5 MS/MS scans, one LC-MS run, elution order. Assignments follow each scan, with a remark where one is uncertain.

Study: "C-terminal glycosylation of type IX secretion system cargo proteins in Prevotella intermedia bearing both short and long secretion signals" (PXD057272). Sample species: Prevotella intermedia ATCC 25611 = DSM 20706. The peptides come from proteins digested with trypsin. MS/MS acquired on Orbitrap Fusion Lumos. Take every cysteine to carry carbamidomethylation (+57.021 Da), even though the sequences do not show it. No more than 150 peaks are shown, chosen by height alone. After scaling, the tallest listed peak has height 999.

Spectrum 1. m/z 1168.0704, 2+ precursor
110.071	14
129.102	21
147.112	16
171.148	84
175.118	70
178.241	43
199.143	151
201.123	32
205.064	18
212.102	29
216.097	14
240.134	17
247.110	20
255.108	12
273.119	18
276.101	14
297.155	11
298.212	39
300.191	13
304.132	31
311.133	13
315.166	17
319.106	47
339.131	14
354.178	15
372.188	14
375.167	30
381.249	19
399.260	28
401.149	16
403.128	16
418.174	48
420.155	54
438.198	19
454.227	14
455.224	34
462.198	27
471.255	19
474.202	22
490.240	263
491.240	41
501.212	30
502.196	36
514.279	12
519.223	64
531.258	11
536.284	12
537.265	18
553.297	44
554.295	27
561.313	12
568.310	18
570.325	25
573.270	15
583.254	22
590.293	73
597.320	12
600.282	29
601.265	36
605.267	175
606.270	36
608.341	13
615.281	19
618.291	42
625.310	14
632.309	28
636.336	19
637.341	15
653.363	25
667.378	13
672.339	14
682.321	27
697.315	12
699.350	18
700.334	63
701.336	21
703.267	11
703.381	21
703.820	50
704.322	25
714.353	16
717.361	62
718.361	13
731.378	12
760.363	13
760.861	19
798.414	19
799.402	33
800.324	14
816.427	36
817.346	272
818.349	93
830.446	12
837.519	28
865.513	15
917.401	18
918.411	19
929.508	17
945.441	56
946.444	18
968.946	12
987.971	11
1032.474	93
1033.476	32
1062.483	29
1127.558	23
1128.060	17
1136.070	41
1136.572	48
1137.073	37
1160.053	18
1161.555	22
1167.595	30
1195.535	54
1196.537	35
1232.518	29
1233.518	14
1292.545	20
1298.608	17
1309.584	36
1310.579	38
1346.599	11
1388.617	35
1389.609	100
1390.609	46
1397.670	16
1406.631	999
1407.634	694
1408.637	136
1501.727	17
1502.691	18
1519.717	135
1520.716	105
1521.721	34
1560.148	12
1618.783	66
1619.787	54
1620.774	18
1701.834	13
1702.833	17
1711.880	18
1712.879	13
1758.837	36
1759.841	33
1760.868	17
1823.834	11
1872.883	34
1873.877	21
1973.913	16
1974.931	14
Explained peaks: [(175.118, "y1"), (490.240, "y3"), (605.267, "y4"), (817.346, "y6"), (945.441, "y7"), (1032.474, "y8"), (1195.535, "y9"), (1309.584, "y10"), (1406.631, "y11"), (703.820, "y11++"), (1519.717, "y12"), (760.363, "y12++"), (1618.783, "y13"), (968.946, "y16++"), (199.143, "b2"), (298.212, "b3"), (399.260, "b4"), (570.325, "b6"), (717.361, "b7"), (816.427, "b8"), (929.508, "b9"), (703.267, "y5-NH3"), (800.324, "y6-NH3"), (1292.545, "y10-NH3"), (1388.617, "y11-H2O"), (1389.609, "y11-NH3"), (1502.691, "y12-NH3"), (1758.837, "y15-CH4SO"), (1872.883, "y16-CH4SO"), (381.249, "b4-H2O"), (553.297, "b6-NH3"), (653.363, "b7-CH4SO"), (699.350, "b7-H2O"), (700.334, "b7-NH3"), (798.414, "b8-H2O"), (799.402, "b8-NH3"), (865.513, "b9-CH4SO"), (171.148, "a2"), (1136.070, "precursor-CH4SO++"), (201.123, "internal VT"), (205.064, "internal GM(+15.99)"), (212.102, "internal PN"), (216.097, "internal TN"), (247.110, "internal M(+15.99)V"), (255.108, "internal TNG-H2O"), (273.119, "internal TNG"), (297.155, "internal VTN-H2O"), (300.191, "internal VVT"), (304.132, "internal GM(+15.99)V"), (315.166, "internal VTN"), (319.106, "internal NGM(+15.99)"), (372.188, "internal VTNG"), (375.167, "internal PNY"), (418.174, "internal NGM(+15.99)V"), (420.155, "internal TNGM(+15.99)"), (462.198, "internal PNYS"), (590.293, "internal PNYSK"), (491.240, "y3 iso1"), (554.295, "b6-NH3 iso1"), (606.270, "y4 iso1"), (701.336, "b7-NH3 iso1"), (704.322, "y11++ iso1"), (718.361, "b7 iso1"), (760.861, "y12++ iso1"), (818.349, "y6 iso1"), (946.444, "y7 iso1"), (1033.476, "y8 iso1"), (1136.572, "precursor-CH4SO++ iso1"), (1137.073, "precursor-CH4SO++ iso2"), (1196.537, "y9 iso1"), (1310.579, "y10 iso1"), (1390.609, "y11-NH3 iso1"), (1407.634, "y11 iso1"), (1408.637, "y11 iso2"), (1520.716, "y12 iso1"), (1521.721, "y12 iso2"), (1619.787, "y13 iso1"), (1759.841, "y15-CH4SO iso1"), (1873.877, "y16-CH4SO iso1")]
Likeliest peptide: VVVTNGM(+15.99)VIPNYSKPDDWER (very high, 99%)
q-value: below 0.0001 | Precursor neutral mass: 2334.126 Da

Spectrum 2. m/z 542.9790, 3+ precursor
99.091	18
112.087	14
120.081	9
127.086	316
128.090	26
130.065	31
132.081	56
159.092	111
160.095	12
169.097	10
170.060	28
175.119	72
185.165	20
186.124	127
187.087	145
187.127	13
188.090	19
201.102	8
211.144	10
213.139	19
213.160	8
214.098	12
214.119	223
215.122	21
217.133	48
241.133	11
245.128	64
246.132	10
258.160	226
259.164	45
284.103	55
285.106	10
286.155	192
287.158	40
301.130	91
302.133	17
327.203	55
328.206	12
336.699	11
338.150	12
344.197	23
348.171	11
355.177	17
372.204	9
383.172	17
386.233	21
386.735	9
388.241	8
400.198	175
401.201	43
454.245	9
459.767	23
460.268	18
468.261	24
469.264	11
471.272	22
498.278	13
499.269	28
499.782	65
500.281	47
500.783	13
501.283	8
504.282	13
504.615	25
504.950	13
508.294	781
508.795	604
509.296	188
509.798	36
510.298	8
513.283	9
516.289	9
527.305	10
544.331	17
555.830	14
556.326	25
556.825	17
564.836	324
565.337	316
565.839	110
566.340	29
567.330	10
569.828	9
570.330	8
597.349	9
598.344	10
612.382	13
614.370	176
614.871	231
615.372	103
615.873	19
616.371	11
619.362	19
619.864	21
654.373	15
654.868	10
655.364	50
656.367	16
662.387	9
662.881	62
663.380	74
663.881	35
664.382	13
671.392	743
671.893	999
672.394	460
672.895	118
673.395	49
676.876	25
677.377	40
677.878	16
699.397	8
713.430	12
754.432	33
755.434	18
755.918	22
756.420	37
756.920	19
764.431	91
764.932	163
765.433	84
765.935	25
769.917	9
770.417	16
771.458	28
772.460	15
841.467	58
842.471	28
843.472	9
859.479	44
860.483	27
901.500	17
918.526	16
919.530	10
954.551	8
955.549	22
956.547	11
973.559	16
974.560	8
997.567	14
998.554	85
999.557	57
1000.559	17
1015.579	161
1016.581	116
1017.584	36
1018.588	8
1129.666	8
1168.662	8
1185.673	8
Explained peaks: nothing assigned
Likeliest peptide: unidentified
Precursor neutral mass: 1625.915 Da

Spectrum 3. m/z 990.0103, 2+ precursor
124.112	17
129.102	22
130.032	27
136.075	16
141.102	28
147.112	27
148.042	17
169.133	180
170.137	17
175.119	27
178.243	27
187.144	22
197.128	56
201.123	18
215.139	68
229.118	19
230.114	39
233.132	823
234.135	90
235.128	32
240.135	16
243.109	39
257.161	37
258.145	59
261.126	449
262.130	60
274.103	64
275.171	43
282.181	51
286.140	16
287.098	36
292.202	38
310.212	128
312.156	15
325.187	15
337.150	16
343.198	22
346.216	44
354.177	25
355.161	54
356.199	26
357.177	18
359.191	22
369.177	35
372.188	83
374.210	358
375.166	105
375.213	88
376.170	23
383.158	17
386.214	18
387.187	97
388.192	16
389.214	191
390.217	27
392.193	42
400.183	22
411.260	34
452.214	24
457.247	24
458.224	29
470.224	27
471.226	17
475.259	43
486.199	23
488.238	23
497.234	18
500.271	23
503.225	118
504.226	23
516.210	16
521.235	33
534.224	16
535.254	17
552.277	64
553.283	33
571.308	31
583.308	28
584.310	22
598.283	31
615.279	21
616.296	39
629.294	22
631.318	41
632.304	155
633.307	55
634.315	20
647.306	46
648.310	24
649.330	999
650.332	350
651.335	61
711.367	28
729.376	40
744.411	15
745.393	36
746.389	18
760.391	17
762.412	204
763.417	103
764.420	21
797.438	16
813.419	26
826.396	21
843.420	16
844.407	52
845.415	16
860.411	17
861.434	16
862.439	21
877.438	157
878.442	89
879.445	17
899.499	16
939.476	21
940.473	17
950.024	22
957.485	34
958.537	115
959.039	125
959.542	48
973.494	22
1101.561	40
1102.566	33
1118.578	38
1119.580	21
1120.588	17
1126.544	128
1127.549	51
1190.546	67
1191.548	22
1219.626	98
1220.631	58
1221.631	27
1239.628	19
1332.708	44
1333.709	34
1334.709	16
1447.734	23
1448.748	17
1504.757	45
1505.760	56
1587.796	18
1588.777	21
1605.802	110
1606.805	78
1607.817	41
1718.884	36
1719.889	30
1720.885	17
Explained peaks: [(147.112, "y1"), (275.171, "y2"), (389.214, "y3"), (552.277, "y4"), (649.330, "y5"), (762.412, "y6"), (877.438, "y7"), (1118.578, "y9"), (1219.626, "y10"), (1332.708, "y11"), (1447.734, "y12"), (1504.757, "y13"), (1605.802, "y14"), (1718.884, "y15"), (261.126, "b2"), (374.210, "b3"), (475.259, "b4"), (647.306, "b6"), (760.391, "b7"), (861.434, "b8"), (129.102, "y1-H2O"), (257.161, "y2-H2O"), (258.145, "y2-NH3"), (372.188, "y3-NH3"), (535.254, "y4-NH3"), (632.304, "y5-NH3"), (745.393, "y6-NH3"), (860.411, "y7-NH3"), (973.494, "y8-NH3"), (1101.561, "y9-NH3"), (1587.796, "y14-H2O"), (1588.777, "y14-NH3"), (197.128, "b2-CH4SO"), (310.212, "b3-CH4SO"), (356.199, "b3-H2O"), (411.260, "b4-CH4SO"), (457.247, "b4-H2O"), (583.308, "b6-CH4SO"), (629.294, "b6-H2O"), (797.438, "b8-CH4SO"), (843.420, "b8-H2O"), (233.132, "a2"), (346.216, "a3"), (187.144, "internal IT-CO"), (201.123, "internal DL-CO"), (215.139, "internal IT"), (229.118, "internal DL"), (230.114, "internal TQ"), (243.109, "internal NQ"), (274.103, "internal TGD"), (286.140, "internal GDL"), (325.187, "internal LTQ-H2O"), (343.198, "internal LTQ"), (357.177, "internal QID"), (375.166, "internal PYN"), (387.187, "internal ITGD"), (458.224, "internal DLTQ"), (503.225, "internal PYNQ"), (136.075, "imm Y"), (234.135, "a2 iso1"), (262.130, "b2 iso1"), (375.213, "b3 iso1"), (376.170, "internal PYN iso1"), (388.192, "internal ITGD iso1"), (390.217, "y3 iso1"), (504.226, "internal PYNQ iso1"), (553.283, "y4 iso1"), (584.310, "b6-CH4SO iso1"), (633.307, "y5-NH3 iso1"), (634.315, "y5-NH3 iso2"), (648.310, "b6 iso1"), (650.332, "y5 iso1"), (651.335, "y5 iso2"), (763.417, "y6 iso1"), (764.420, "y6 iso2"), (878.442, "y7 iso1"), (879.445, "y7 iso2"), (1102.566, "y9-NH3 iso1"), (1119.580, "y9 iso1"), (1120.588, "y9 iso2"), (1220.631, "y10 iso1"), (1221.631, "y10 iso2"), (1333.709, "y11 iso1"), (1334.709, "y11 iso2"), (1448.748, "y12 iso1"), (1505.760, "y13 iso1"), (1606.805, "y14 iso1"), (1607.817, "y14 iso2"), (1719.889, "y15 iso1"), (1720.885, "y15 iso2")]
Likeliest peptide: M(+15.99)IITGDLTQIDLPYNQK (very high, 99%)
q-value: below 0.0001 | Precursor neutral mass: 1978.006 Da

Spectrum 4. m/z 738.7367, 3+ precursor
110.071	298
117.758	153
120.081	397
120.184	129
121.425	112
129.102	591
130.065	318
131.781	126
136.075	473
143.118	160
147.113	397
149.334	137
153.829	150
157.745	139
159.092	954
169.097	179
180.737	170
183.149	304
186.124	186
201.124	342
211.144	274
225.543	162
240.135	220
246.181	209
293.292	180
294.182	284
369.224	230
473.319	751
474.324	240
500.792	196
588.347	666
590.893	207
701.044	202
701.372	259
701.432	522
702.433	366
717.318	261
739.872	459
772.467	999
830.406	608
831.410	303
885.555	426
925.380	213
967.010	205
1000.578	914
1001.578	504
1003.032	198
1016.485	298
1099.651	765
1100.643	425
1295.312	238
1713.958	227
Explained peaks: [(147.113, "y1"), (473.319, "y4"), (588.347, "y5"), (701.432, "y6"), (772.467, "y7"), (885.555, "y8"), (1000.578, "y9"), (500.792, "y9++"), (1099.651, "y10"), (967.010, "y17++"), (701.044, "y19+++"), (211.144, "b2"), (830.406, "b8"), (1016.485, "b9"), (129.102, "y1-H2O"), (183.149, "a2"), (169.097, "internal PA"), (240.135, "internal PAA"), (120.081, "imm F"), (159.092, "imm W"), (474.324, "y4 iso1"), (701.372, "y19+++ iso1"), (702.433, "y6 iso1"), (831.410, "b8 iso1"), (1001.578, "y9 iso1")]
Likeliest peptide: IPAADFSQWVVDIALDGRLK (very high, 99%)
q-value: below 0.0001 | Precursor neutral mass: 2213.188 Da

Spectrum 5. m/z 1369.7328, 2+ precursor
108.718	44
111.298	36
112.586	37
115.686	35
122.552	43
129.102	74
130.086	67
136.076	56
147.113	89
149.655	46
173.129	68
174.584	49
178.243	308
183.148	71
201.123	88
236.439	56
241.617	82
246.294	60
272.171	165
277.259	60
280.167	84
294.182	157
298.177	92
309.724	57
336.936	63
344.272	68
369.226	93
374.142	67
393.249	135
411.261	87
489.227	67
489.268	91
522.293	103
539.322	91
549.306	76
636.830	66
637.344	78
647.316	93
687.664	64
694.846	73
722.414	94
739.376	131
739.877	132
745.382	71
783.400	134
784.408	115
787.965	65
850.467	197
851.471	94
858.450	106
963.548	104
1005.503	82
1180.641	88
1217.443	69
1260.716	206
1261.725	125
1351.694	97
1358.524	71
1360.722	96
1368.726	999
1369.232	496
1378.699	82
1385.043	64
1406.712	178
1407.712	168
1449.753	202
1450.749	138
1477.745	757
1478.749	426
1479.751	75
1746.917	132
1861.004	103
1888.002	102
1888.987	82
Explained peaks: [(147.113, "y1"), (294.182, "y2"), (393.249, "y3"), (522.293, "y4"), (722.414, "y6"), (850.467, "y8"), (963.548, "y9"), (1260.716, "y12"), (739.877, "b13++"), (129.102, "y1-H2O"), (130.086, "y1-NH3"), (1360.722, "precursor-H2O++"), (280.167, "internal PSI-H2O"), (298.177, "internal PSI"), (411.261, "internal PSII"), (489.268, "internal LEVF"), (539.322, "internal PSIIGA"), (136.076, "imm Y"), (851.471, "y8 iso1"), (1261.725, "y12 iso1")]
Likeliest peptide: QNSRPYLFSNSLAPSIIGASLEVFK (high, 90%)
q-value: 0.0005 | Precursor neutral mass: 2737.451 Da